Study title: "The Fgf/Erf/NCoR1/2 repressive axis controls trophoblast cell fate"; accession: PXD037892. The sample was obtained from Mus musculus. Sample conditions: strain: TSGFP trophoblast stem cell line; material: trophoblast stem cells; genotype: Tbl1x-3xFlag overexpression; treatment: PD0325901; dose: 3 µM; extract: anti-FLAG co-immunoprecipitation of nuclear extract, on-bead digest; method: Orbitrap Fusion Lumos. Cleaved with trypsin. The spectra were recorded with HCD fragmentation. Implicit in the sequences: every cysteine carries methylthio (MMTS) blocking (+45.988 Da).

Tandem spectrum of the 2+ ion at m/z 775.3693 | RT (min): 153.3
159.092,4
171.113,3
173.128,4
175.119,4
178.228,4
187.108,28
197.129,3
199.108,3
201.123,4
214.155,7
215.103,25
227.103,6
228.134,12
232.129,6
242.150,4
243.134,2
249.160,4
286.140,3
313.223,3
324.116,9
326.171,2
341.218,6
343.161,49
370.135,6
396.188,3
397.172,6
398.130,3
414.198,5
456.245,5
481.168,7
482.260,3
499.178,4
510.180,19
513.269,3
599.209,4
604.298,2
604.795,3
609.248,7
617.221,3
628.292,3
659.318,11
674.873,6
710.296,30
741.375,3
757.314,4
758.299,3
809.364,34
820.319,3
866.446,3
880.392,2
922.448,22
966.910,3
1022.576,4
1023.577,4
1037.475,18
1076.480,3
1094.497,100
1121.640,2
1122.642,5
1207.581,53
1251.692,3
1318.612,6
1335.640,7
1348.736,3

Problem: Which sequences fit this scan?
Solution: DVQIGDIVTVGECR (prob. 99%)

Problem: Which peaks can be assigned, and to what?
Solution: y(1) at 175.12, y(2) at 324.12, y(4) at 510.18, y(5) at 609.25, y(6) at 710.30, y(7) at 809.36, y(8) at 922.45, y(9) at 1037.48, y(10) at 1094.50, y(11) at 1207.58, y(11)++ at 604.30, y(12) at 1335.64, b(2) at 215.10, b(3) at 343.16, b(4) at 456.25, b(5) at 513.27, b(6) at 628.29, b(7) at 741.38, y(10)-H2O at 1076.48, y(12)-NH3 at 1318.61, y(12)-H2O++ at 659.32, a(2) at 187.11, int IG at 171.11, int VT-CO at 173.13, int VT at 201.12, int QI-CO at 214.16, int VQ at 228.13, int QI at 242.15, int IGD at 286.14, int VQI at 341.22, int QIGD at 414.20, y(11)++ isotope at 604.80

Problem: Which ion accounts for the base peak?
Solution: m/z 1094.497: y(10), the last 10 residues (GDIVTVGECR), charge 1+.

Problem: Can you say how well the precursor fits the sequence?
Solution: The computed m/z is 775.3711; the error is therefore -2.3 ppm.

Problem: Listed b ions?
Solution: b2, b3, b4, b5, b6 and b7.